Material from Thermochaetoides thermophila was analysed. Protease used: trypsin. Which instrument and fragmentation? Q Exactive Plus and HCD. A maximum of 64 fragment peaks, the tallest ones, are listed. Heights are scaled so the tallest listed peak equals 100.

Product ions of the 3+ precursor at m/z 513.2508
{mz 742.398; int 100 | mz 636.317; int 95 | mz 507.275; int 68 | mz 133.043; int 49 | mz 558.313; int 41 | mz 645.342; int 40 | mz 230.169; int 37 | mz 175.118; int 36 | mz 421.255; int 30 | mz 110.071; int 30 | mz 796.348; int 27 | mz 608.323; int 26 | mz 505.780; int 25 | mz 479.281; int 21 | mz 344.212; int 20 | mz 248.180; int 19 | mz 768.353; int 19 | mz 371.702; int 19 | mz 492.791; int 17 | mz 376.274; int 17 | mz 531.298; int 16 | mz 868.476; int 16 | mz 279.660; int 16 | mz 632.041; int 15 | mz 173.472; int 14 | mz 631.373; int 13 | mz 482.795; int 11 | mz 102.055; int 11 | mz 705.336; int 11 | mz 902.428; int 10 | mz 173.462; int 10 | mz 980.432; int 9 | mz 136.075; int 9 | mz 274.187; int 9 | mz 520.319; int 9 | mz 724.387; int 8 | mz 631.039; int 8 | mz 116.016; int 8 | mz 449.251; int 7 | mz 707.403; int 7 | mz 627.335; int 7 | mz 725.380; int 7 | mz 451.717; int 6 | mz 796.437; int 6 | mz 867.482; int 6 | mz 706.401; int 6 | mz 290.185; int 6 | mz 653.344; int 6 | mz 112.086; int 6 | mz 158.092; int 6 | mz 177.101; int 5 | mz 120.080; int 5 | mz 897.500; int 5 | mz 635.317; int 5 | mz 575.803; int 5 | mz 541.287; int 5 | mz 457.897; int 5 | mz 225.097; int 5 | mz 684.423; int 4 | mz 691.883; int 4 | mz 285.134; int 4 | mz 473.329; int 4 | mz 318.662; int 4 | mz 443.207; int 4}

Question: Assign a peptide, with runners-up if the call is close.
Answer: (tmt)-GGYEC(cam)PSHFVR, 0.99

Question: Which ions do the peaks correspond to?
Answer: 742.398 y6, 636.317 b4, 507.275 b3, 133.043 C(cam) immonium, 558.313 y4, 645.342 y5, 230.169 tag ion, 175.118 y1, 421.255 y3, 110.071 H immonium, 796.348 b5, 608.323 a4, 479.281 a3, 344.212 b2, 768.353 a5, 371.702 y6^2+, 279.660 y4^2+, 102.055 E immonium, 902.428 y7, 980.432 b7, 136.075 Y immonium, 274.187 y2, 724.387 y6-18, 627.335 y5-18, 451.717 y7^2+, 112.086 R-17 immonium, 158.092 y1-17, 120.080 F immonium, 541.287 y4-17, 225.097 int SH, 285.134 int HF, 443.207 y7-17^2+

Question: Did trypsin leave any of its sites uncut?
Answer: The peptide contains none.

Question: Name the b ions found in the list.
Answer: b2, b3, b4, b5 and b7.

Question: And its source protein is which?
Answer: peptide-methionine (S)-S-oxide reductase (CTHT_0074160, G0SI17, Chaetomium thermophilum), residues 165 to 175.

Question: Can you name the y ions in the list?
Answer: y1, y2, y3, y4, y5, y6 and y7.